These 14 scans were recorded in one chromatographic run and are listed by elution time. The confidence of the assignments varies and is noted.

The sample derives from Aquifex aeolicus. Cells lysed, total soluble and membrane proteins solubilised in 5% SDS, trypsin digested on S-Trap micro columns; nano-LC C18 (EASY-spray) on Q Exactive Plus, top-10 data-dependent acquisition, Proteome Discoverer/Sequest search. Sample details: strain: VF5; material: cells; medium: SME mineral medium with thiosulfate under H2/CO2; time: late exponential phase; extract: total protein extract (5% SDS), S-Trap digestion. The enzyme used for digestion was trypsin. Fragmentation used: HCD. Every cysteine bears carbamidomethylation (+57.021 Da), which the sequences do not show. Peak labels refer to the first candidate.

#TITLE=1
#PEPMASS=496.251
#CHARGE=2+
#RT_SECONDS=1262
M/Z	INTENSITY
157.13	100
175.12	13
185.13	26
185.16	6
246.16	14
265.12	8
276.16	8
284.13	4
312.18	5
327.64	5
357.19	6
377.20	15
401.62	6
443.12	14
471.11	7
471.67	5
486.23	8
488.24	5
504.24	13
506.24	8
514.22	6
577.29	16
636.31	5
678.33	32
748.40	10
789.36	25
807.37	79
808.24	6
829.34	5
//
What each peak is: a2 at 157.13; b2 at 185.13; y2 at 276.16; y3 at 377.20; y4-H2O at 488.24; y4 at 506.24; y5 at 577.29; y6 at 678.33; y7-H2O at 789.36; y7 at 807.37
Likeliest peptide: AIETAETEK
Confidence: confident, 99%

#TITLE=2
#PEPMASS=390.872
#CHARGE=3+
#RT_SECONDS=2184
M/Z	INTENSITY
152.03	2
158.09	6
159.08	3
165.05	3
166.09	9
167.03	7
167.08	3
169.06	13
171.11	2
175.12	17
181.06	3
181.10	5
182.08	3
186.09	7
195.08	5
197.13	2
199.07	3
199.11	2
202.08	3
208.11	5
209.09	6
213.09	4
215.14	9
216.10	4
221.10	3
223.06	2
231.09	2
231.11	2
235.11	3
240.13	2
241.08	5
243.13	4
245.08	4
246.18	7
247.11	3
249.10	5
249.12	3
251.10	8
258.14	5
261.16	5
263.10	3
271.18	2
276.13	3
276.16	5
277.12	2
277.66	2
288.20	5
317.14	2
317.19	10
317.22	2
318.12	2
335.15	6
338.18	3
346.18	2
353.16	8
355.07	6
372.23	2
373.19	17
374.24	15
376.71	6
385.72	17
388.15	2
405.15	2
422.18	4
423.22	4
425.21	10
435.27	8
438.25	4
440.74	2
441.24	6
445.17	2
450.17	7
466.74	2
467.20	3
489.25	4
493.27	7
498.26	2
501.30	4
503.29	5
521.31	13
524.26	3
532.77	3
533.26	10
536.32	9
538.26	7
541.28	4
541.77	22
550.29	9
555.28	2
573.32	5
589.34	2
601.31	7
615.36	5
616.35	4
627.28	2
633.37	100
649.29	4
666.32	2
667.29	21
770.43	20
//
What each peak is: a2 at 158.09; b2-NH3 at 169.06; int(PT-CO) at 171.11; y1 at 175.12; int(PT-H2O) at 181.10; b2 at 186.09; int(PT) at 199.11; int(NS) at 202.08; int(SQ) at 216.10; int(TF-H2O) at 231.11; int(TF) at 249.12; y2-NH3 at 271.18; y2 at 288.20; y5++ at 317.19; int(SQH-H2O) at 335.15; int(PTF) at 346.18; int(SQH) at 353.16; y6-H2O++ at 376.71; y6++ at 385.72; y3 at 435.27; y7-H2O++ at 440.74; y7-NH3++ at 441.24; int(NSQH) at 467.20; y8++ at 493.27; y4 at 536.32; y9-H2O++ at 541.28; y9-NH3++ at 541.77; y9++ at 550.29; y5-H2O at 615.36; y5 at 633.37; y6 at 770.43
Likeliest peptide: ANSQHPTFIR
Confidence: confident, 99%

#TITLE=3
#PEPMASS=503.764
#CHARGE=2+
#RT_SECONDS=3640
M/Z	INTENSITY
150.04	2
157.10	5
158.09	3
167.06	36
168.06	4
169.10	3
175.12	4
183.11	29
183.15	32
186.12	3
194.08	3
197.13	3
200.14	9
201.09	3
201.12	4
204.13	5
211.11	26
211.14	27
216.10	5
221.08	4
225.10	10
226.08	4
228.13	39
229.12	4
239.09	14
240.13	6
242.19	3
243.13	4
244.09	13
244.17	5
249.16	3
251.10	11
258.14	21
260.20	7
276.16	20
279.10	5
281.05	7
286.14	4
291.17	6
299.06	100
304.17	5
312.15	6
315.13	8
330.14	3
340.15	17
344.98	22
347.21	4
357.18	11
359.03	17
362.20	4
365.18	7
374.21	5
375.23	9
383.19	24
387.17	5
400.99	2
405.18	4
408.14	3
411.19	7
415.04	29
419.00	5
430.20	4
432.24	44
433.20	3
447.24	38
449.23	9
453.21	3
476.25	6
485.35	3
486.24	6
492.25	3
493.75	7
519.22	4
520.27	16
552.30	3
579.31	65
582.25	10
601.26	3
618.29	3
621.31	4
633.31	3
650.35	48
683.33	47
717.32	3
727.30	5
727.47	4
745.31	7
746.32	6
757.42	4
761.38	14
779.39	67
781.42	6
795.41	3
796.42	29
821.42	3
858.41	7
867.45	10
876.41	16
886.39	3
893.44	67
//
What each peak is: a2 at 200.14; b2-NH3 at 211.11; b2 at 228.13; y2-H2O at 258.14; y2 at 276.16; int(GVE) at 286.14; int(FGV) at 304.17; int(NEA) at 315.13; b3-NH3 at 340.15; b3 at 357.18; y3 at 375.23; int(EAFG) at 405.18; b4-NH3 at 411.19; y4 at 432.24; int(FGVE) at 433.20; y5 at 579.31; y6 at 650.35; y7-H2O at 761.38; y7 at 779.39; y8-NH3 at 876.41; y8 at 893.44
Likeliest peptide: LNEAFGVEK
Confidence: confident, 99%

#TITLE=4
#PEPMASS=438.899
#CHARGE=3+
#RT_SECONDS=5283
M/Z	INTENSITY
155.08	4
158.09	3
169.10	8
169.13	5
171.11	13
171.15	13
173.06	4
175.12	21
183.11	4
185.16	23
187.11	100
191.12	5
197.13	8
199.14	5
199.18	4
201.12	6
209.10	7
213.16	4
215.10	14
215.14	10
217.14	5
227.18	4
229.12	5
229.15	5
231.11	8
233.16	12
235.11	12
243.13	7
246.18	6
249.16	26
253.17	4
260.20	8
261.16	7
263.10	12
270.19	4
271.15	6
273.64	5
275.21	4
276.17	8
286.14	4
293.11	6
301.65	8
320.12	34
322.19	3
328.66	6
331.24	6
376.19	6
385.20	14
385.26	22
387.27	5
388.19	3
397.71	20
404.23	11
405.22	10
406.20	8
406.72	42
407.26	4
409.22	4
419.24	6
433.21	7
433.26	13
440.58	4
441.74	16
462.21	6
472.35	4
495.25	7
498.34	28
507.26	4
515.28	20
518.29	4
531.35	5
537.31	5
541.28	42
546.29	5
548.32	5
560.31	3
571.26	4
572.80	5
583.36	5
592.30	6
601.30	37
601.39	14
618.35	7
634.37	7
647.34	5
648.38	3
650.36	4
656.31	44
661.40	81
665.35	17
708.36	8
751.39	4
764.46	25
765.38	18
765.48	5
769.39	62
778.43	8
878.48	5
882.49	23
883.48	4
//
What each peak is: y1-NH3 at 158.09; b2 at 171.11; y1 at 175.12; y4++ at 271.15; y2 at 276.17; b3 at 286.14; int(GDF) at 320.12; y5++ at 328.66; y6++ at 385.20; y3 at 404.23; a4 at 405.22; b4 at 433.21; y7++ at 441.74; y8++ at 515.28; y4 at 541.28; b5 at 546.29; y10-H2O++ at 592.30; y10++ at 601.30; y5 at 656.31; y6-H2O at 751.39; y6 at 769.39; y7 at 882.49
Likeliest peptide: IGDFLLDHQTR
Confidence: confident, 99%

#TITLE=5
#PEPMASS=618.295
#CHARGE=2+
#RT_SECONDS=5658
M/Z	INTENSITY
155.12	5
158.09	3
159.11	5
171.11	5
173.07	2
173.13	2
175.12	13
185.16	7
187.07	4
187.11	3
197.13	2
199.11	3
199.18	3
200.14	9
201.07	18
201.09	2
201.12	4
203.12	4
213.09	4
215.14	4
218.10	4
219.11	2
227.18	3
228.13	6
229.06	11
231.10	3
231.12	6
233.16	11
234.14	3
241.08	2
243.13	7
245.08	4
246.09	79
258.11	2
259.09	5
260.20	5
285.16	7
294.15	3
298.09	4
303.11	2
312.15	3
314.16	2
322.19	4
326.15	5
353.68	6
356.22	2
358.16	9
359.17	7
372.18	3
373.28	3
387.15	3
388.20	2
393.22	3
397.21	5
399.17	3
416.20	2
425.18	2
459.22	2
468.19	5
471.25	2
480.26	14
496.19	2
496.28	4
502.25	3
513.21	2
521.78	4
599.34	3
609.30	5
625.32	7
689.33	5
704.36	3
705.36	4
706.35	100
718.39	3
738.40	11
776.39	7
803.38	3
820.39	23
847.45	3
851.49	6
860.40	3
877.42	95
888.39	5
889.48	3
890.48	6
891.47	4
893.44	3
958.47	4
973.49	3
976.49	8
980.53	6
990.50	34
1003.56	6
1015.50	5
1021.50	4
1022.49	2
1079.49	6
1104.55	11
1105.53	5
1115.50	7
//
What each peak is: y1-NH3 at 158.09; int(IG) at 171.11; y1 at 175.12; int(NI-CO) at 200.14; a2 at 218.10; int(AF) at 219.11; int(NI) at 228.13; b2-NH3 at 229.06; b2 at 246.09; int(NIG) at 285.16; y2 at 322.19; y6++ at 353.68; b3 at 359.17; y3 at 393.22; b4-NH3 at 399.17; b4 at 416.20; y4 at 480.26; b5-NH3 at 513.21; y5 at 609.30; y6 at 706.35; y7 at 820.39; y8-NH3 at 860.40; y8 at 877.42; y9 at 990.50; y10 at 1104.55
Likeliest peptide: MNIGNPESAFR
Confidence: confident, 99%

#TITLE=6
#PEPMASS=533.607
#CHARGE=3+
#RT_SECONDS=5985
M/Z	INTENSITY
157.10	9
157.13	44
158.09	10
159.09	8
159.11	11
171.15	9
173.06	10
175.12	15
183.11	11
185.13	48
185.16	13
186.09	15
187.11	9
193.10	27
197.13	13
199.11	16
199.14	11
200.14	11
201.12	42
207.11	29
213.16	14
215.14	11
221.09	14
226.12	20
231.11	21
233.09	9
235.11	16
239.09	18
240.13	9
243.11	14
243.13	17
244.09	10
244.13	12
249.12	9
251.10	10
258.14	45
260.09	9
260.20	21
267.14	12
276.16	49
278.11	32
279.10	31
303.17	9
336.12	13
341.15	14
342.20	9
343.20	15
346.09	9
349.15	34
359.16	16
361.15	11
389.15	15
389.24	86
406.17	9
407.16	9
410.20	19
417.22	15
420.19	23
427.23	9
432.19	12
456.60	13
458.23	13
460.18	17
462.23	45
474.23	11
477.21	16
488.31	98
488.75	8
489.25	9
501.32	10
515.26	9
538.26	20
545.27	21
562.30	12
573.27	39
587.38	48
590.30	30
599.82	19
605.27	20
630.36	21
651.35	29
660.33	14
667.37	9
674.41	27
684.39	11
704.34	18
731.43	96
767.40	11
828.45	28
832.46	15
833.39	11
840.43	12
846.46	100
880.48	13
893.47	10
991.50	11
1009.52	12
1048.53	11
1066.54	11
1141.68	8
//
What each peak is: a2 at 157.13; int(NA-CO) at 158.09; int(SV-CO) at 159.11; int(VV-CO) at 171.15; int(DG) at 173.06; b2 at 185.13; int(VL-CO) at 185.16; int(NA) at 186.09; int(SV) at 187.11; int(GY-CO) at 193.10; int(VV) at 199.14; int(AY-CO) at 207.11; int(VL) at 213.16; int(LE-CO) at 215.14; int(GY) at 221.09; int(GSV-H2O) at 226.12; int(AY) at 235.11; int(NAG) at 243.11; int(LE) at 243.13; int(GSV) at 244.13; int(YD-CO) at 251.10; y2-H2O at 258.14; int(DGS) at 260.09; y2 at 276.16; int(YN) at 278.11; int(YD) at 279.10; int(GYD) at 336.12; int(VLE) at 342.20; int(GSVV) at 343.20; int(AYN) at 349.15; int(DGSV) at 359.16; y3 at 389.24; int(YNAG) at 406.17; int(AGYD) at 407.16; int(AYNA) at 420.19; b4 at 462.23; y4 at 488.31; b5-H2O at 515.26; a6 at 562.30; b6-NH3 at 573.27; y5 at 587.38; b6 at 590.30; y6 at 674.41; y7 at 731.43; y8-H2O at 828.45; y8 at 846.46; y9-H2O at 991.50; y9 at 1009.52; y10-H2O at 1048.53; y10 at 1066.54
Likeliest peptide: IAYNAGYDGSVVLEK
Confidence: confident, 99%

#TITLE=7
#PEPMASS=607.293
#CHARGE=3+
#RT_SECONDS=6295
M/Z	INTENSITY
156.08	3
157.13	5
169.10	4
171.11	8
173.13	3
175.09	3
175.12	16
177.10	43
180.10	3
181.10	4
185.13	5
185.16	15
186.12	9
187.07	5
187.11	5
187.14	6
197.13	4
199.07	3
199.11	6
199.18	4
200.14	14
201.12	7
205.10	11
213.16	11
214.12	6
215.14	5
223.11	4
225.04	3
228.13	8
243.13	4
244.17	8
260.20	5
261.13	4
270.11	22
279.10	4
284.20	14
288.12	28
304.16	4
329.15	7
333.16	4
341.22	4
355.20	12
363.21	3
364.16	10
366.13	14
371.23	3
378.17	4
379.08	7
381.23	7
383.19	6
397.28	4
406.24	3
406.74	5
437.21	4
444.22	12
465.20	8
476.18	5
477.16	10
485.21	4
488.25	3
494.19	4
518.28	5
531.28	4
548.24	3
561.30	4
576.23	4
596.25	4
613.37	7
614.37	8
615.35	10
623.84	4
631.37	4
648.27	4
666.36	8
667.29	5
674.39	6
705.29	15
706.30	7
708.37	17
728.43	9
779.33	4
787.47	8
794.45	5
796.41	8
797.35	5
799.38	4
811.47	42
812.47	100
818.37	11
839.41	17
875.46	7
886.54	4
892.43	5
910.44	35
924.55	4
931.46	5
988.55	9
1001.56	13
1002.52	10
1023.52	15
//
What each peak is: a2 at 177.10; b2 at 205.10; y2 at 244.17; y5++ at 304.16; b3 at 333.16; y3-H2O at 363.21; y3 at 381.23; y6 at 708.37; b7-H2O at 779.33; b7 at 797.35; y14-H2O++ at 799.38; y7 at 839.41; b8-H2O at 892.43; b8 at 910.44; y9 at 1023.52
Likeliest peptide: GFQSYDVIAMTPEHPK
Confidence: confident, 99%

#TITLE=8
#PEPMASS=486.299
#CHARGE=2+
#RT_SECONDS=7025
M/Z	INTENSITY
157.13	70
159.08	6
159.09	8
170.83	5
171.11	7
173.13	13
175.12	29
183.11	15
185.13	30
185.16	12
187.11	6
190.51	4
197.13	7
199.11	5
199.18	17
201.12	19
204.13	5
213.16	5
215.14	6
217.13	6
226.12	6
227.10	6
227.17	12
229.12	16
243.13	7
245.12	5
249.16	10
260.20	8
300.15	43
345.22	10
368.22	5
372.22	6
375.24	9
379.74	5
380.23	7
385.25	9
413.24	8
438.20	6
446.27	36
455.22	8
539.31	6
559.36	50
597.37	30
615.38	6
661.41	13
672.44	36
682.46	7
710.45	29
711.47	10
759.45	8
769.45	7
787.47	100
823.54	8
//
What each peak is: a2 at 157.13; int(TG) at 159.08; int(GI) at 171.11; y1 at 175.12; b2 at 185.13; int(LT-H2O) at 197.13; int(LL-CO) at 199.18; int(LD-CO) at 201.12; int(LT) at 215.14; int(LL) at 227.17; int(LD) at 229.12; b3 at 300.15; y3 at 345.22; b4 at 413.24; y4 at 446.27; y5 at 559.36; y6 at 672.44; y7-H2O at 769.45; y7 at 787.47
Likeliest peptide: ALDLLTGIR
Confidence: confident, 99%

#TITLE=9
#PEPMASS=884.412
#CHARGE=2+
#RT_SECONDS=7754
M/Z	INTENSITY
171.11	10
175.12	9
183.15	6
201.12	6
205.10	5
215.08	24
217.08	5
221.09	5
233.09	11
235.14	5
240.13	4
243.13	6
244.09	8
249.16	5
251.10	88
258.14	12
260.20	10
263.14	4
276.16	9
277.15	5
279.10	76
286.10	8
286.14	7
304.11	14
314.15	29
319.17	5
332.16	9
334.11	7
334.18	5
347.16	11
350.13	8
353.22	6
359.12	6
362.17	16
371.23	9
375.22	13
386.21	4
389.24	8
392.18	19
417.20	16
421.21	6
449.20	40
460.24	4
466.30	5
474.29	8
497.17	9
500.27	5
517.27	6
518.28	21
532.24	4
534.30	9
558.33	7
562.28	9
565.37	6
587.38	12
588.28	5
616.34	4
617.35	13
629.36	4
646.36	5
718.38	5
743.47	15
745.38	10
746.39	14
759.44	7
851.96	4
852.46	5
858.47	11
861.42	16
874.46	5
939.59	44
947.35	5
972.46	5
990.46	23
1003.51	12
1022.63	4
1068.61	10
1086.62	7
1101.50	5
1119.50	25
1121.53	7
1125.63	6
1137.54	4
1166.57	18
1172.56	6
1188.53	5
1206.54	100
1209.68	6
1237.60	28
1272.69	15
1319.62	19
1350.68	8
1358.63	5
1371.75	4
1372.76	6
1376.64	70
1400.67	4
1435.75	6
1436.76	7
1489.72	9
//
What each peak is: int(LG) at 171.11; int(LS) at 201.12; int(SE) at 217.08; int(GLS-H2O) at 240.13; int(EL) at 243.13; int(YL-CO) at 249.16; a2 at 251.10; int(GLS) at 258.14; y2 at 260.20; int(YL) at 277.15; b2 at 279.10; int(YLG) at 334.18; y3-H2O at 371.23; y3 at 389.24; b3 at 392.18; a4 at 421.21; b4 at 449.20; y4-H2O at 500.27; y4 at 518.28; b5 at 562.28; y5 at 617.35; y13++ at 745.38; y6 at 746.39; y7 at 861.42; y8-H2O at 972.46; y8 at 990.46; y9-H2O at 1101.50; y9 at 1119.50; y10-H2O at 1188.53; y10 at 1206.54; y11 at 1319.62; y12-H2O at 1358.63; y12 at 1376.64; y13 at 1489.72
Likeliest peptide: DYLGLSEEDEVEELK
Confidence: confident, 99%

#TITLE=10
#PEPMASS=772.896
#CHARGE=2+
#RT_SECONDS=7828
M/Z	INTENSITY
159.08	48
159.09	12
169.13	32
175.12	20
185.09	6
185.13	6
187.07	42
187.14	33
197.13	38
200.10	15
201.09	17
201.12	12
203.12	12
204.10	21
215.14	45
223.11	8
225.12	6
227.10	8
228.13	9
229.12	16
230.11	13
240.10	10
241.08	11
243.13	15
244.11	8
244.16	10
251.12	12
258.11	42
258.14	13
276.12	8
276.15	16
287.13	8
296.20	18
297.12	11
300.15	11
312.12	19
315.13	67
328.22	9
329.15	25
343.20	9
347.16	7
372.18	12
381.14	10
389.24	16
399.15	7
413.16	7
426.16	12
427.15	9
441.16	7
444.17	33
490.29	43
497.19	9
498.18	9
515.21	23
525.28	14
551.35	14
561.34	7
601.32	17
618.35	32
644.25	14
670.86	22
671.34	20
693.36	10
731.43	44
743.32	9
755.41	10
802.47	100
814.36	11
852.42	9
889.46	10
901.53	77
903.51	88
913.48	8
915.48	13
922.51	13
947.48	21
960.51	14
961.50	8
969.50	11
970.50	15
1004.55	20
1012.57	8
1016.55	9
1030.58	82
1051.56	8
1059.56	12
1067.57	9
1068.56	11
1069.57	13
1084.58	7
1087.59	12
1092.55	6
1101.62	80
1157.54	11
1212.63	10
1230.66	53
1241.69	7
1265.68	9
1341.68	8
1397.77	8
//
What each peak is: a2 at 159.08; int(AL) at 185.13; b2 at 187.07; int(TL-CO) at 187.14; int(TL-H2O) at 197.13; int(AQ) at 200.10; int(EA) at 201.09; int(EV-CO) at 201.12; int(TL) at 215.14; int(LE-H2O) at 225.12; int(EV) at 229.12; int(QT) at 230.11; int(QE-H2O) at 240.10; int(LE) at 243.13; int(QE) at 258.11; y2-H2O at 258.14; y2 at 276.15; a3 at 287.13; b3-H2O at 297.12; int(AEV) at 300.15; b3 at 315.13; int(AQE) at 329.15; int(LQT) at 343.20; y3 at 389.24; b4-H2O at 426.16; b4-NH3 at 427.15; b4 at 444.17; y4 at 490.29; b5-NH3 at 498.18; b5 at 515.21; y5-NH3 at 601.32; y5 at 618.35; b6 at 644.25; y12-H2O++ at 670.86; y12-NH3++ at 671.34; y6 at 731.43; b7 at 743.32; y7 at 802.47; b8 at 814.36; y8 at 901.53; y9-H2O at 1012.57; y9 at 1030.58; y10-NH3 at 1084.58; y10 at 1101.62; y11 at 1230.66; y12-NH3 at 1341.68
Likeliest peptide: N[Deamidated]AQEAEVALQTLEK
Confidence: fairly confident, 95%

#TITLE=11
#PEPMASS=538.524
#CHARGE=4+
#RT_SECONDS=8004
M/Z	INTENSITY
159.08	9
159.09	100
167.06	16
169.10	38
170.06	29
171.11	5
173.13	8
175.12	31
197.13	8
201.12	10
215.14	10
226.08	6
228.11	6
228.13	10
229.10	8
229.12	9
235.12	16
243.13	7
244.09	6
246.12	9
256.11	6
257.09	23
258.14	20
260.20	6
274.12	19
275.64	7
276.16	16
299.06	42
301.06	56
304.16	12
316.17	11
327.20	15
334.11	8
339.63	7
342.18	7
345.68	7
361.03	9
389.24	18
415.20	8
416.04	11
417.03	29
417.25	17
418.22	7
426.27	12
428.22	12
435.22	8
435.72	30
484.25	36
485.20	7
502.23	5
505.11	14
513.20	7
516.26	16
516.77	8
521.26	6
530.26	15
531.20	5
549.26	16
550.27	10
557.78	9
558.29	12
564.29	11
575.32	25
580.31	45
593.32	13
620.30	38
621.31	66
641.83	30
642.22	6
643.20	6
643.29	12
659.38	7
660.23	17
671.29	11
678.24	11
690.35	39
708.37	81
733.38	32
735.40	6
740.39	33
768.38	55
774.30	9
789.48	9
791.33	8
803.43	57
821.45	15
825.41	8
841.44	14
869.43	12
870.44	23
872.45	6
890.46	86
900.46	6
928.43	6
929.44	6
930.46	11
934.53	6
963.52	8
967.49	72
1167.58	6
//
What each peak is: W immonium at 159.09; y1 at 175.12; int(PAF) at 316.17; y3 at 418.22; y11+++ at 428.22; b7++ at 435.22; y7++ at 435.72; y8++ at 484.25; y4 at 549.26; int(PAFPH) at 550.27; y9++ at 557.78; b4 at 564.29; a5 at 593.32; y5 at 620.30; b5 at 621.31; y11++ at 641.83; y6 at 733.38; a6 at 740.39; b6 at 768.38; a7 at 841.44; b7 at 869.43; y7 at 870.44; y8 at 967.49
Likeliest peptide: RPYFGFTPAFPHLAMGWR
Confidence: confident, 99%

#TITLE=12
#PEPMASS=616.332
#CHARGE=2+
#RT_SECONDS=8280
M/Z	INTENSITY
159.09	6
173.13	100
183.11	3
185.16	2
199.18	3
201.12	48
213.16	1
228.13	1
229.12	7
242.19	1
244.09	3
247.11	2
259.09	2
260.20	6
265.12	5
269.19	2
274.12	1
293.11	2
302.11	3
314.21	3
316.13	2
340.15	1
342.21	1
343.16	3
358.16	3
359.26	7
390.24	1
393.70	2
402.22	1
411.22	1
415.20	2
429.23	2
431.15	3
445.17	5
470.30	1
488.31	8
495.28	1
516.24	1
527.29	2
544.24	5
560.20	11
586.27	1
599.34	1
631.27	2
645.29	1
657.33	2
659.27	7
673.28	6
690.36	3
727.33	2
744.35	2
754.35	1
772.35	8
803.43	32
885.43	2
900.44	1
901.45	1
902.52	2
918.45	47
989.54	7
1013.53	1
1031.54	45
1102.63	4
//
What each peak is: W immonium at 159.09; a2 at 173.13; b2-H2O at 183.11; int(VL-CO) at 185.16; b2 at 201.12; int(VL) at 213.16; int(LD) at 229.12; y2-H2O at 242.19; int(EE) at 259.09; y2 at 260.20; int(DW-CO) at 274.12; int(DW) at 302.11; b3 at 314.21; int(WE) at 316.13; int(EEV-H2O) at 340.15; int(EEV) at 358.16; y3 at 359.26; y6-NH3++ at 393.70; y6++ at 402.22; b4-H2O at 411.22; int(LDW) at 415.20; b4 at 429.23; int(DWE) at 431.15; int(WEE) at 445.17; y4-H2O at 470.30; y4 at 488.31; int(LDWE) at 544.24; int(DWEE) at 560.20; y5-H2O at 599.34; b6 at 744.35; y6 at 803.43; y7-H2O at 900.44; y7-H2O 13C at 901.45; y7 at 918.45; y8-H2O at 1013.53; y8 at 1031.54
Likeliest peptide: SLLDWEEVLK
Confidence: confident, 99%

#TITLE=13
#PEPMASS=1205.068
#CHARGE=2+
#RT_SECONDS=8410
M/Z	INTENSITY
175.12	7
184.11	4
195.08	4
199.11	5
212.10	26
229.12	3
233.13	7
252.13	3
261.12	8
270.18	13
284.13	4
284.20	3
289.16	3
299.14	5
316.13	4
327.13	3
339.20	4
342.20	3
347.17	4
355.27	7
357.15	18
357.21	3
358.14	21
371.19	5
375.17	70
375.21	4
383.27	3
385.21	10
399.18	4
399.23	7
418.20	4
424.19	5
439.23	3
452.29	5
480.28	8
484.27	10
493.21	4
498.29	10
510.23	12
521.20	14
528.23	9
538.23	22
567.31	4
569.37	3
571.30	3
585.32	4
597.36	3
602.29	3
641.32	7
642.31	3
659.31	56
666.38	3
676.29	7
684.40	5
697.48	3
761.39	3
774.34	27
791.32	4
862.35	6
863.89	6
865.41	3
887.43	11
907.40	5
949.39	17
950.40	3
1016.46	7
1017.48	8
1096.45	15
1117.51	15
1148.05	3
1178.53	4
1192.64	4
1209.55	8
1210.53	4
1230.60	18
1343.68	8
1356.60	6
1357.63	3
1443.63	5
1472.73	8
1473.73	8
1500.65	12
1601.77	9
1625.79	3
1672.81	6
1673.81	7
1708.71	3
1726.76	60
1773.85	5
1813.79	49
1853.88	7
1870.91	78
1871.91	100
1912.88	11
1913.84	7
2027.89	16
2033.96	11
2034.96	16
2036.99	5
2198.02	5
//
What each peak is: y1 at 175.12; a2 at 184.11; b2-NH3 at 195.08; int(PT) at 199.11; b2 at 212.10; int(IN[Deamidated]) at 229.12; int(PY-CO) at 233.13; int(PY) at 261.12; int(YY-CO) at 299.14; int(YY) at 327.13; a3 at 347.17; b3-H2O at 357.15; b3-NH3 at 358.14; b3 at 375.17; int(PYY) at 424.19; y3 at 439.23; a4 at 510.23; b4-NH3 at 521.20; int(PTAEE) at 528.23; b4 at 538.23; y4 at 602.29; int(PTAEEI) at 641.32; y5 at 659.31; y6 at 774.34; y7 at 887.43; y8 at 1016.46; y17++ at 1017.48; y9 at 1117.51; b10 at 1178.53; y10 at 1230.60; y11 at 1343.68; y12 at 1472.73; y12 13C at 1473.73; y13 at 1601.77; y14 at 1672.81; y14 13C at 1673.81; y15 at 1773.85; y16-NH3 at 1853.88; y16 at 1870.91; y16 13C at 1871.91; y17 at 2033.96; y17 13C at 2034.96
Likeliest peptide: NPYYPTAEEILTEIN[Deamidated]GYYTR with an M+1 precursor
Confidence: tentative, 55%

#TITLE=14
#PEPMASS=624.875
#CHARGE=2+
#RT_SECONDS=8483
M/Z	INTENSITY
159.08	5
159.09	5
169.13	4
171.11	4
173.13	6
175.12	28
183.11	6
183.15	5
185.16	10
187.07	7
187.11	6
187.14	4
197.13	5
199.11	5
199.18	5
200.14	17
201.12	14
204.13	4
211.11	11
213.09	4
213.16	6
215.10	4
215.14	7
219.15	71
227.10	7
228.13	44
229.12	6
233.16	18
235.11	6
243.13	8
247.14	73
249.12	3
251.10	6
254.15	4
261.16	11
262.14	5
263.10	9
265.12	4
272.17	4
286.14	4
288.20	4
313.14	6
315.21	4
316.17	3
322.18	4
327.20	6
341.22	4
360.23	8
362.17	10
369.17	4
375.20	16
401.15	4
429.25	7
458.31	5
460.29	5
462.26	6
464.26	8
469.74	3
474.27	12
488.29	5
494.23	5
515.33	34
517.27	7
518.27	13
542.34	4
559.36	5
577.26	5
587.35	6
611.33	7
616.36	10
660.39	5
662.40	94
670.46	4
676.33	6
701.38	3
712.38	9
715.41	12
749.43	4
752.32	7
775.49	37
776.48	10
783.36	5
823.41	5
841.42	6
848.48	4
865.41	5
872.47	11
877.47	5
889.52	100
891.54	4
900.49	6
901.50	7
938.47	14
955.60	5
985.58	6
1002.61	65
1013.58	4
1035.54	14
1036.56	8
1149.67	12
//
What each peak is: int(GI) at 171.11; y1 at 175.12; int(IN-CO) at 200.14; a2 at 219.15; int(IN) at 228.13; int(FI-CO) at 233.16; b2 at 247.14; int(FI) at 261.16; y2 at 288.20; int(INI) at 341.22; b3 at 360.23; int(FIN) at 375.20; y4 at 458.31; b4 at 474.27; int(FINI) at 488.29; y5 at 515.33; a5 at 559.36; b5 at 587.35; precursor-NH3++ at 616.36; y6 at 662.40; y7 at 775.49; y8 at 889.52; y9-NH3 at 985.58; y9 at 1002.61; y10 at 1149.67
Likeliest peptide: VFINIFGGILR
Confidence: confident, 99%